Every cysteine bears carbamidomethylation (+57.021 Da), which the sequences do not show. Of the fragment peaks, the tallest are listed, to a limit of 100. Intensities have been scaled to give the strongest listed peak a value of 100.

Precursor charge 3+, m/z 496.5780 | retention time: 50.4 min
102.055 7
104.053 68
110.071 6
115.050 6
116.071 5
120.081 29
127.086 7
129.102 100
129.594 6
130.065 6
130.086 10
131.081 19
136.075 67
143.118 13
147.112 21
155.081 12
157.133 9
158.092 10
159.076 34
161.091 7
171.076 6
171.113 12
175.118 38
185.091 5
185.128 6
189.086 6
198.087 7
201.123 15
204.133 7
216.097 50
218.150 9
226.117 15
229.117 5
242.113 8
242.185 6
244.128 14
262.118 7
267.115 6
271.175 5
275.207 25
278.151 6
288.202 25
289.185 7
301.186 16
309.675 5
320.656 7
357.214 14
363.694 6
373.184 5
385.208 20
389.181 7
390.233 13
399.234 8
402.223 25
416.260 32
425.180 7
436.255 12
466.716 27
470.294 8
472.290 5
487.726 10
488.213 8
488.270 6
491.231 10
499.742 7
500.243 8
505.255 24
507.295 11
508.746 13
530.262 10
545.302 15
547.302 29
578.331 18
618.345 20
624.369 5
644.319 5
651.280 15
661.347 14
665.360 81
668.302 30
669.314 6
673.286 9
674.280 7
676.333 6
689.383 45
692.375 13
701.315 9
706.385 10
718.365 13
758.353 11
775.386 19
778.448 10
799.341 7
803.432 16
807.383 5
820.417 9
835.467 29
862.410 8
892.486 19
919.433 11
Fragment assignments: [(104.053, "immonium M"), (120.081, "immonium F"), (129.102, "y_1-H2O"), (129.594, "y_2-NH3(2+)"), (130.086, "y_1-NH3"), (136.075, "immonium Y"), (147.112, "y_1"), (226.117, "b_2-H2O"), (244.128, "b_2"), (275.207, "y_2"), (309.675, "y_5(2+)"), (373.184, "b_3-H2O"), (390.233, "y_3"), (425.180, "int(FNY)"), (488.213, "b_4-NH3"), (505.255, "y_4"), (618.345, "y_5"), (651.280, "b_5-NH3"), (668.302, "b_5"), (689.383, "y_6"), (799.341, "b_6"), (820.417, "y_7")]
Proposed peptide: DKFNYMALDDKK, confident, 99%
Modifications: none
Chemical formula: C66H102N16O21S
Calculated monoisotopic mass: 1486.7126 Da
Error: -0.3 ppm
Matched intensity: 35%
Bond coverage: 8 of 11
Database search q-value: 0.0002
Protein match: rhamnogalacturonan endolyase (AXG93_731s1150, A0A176VQJ8)
Protein's organism: Marchantia polymorpha
Precursor neutral mass: 1486.712 Da
Order taken from the database: D1-K2, F3-Y5

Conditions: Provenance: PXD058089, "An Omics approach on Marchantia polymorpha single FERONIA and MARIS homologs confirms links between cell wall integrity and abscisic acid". The sample derives from Marchantia polymorpha. The sample: run type: fraction series; material: thallus with rhizoids; pooled conditions: Tak-1, Tak-2, Mpfer-1, Mpmri-1; extract: strong cation exchange fractionation; fraction: SCX fraction 8. Peptides were generated by digestion with trypsin. The instrument was Q Exactive Plus, and the fragmentation method was HCD.